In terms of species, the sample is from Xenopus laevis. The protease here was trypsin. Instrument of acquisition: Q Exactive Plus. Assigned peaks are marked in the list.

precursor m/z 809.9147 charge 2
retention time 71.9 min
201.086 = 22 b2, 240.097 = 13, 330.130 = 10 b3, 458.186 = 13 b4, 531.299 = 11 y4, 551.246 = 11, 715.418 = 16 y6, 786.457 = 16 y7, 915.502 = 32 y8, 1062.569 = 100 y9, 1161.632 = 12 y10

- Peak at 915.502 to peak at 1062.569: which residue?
  Here the gap is 147.067, a match for phenylalanine (F) with its residue mass of 147.068.

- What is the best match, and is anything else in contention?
  #1 AEEQVFEAALAWVR - very strong

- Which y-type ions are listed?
  y4, y6, y7, y8, y9 and y10.